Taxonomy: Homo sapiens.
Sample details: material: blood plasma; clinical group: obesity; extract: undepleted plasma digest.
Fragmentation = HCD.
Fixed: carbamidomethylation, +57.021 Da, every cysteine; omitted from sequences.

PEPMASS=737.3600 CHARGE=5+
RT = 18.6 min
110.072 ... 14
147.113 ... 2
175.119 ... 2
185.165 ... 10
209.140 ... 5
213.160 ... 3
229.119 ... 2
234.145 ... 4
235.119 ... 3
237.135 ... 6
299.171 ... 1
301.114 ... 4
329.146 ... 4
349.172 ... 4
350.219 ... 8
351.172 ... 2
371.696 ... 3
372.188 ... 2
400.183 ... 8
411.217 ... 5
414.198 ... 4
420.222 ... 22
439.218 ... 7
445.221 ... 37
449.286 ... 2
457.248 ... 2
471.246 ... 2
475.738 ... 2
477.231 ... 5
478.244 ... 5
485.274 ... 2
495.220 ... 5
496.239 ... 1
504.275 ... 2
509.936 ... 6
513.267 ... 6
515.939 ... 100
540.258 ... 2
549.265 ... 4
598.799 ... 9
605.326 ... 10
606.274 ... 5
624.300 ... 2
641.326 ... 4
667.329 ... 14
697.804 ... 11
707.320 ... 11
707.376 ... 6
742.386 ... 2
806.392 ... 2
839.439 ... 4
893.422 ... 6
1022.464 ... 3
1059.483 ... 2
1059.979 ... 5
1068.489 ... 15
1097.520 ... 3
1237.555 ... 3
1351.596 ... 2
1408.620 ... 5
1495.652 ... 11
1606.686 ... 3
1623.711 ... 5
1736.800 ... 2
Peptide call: NFYPREAKVQWKVDNALQSGNSQESVTEQDSK [near certain]
Modifications: none | Error: -0.6 ppm | Intensity explained: 26% | Bond coverage: 16 of 31 | Measured neutral mass: 3681.764 Da
Assignments:
y1	147.113
y2	234.145
y3	349.172
y4	477.231
y5	606.274
y6	707.320
y7	806.392
y8	893.422
y9	1022.464
y11	1237.555
y12	1351.596
y13	1408.620
y14	1495.652
y15	1623.711
y16	1736.800
y20^2	1068.489
y15-NH3	1606.686
y20-H2O^2	1059.483
y20-NH3^2	1059.979
internal NAL	299.171
internal DNA	301.114
internal VDN	329.146
internal VDNA	400.183
internal DNAL	414.198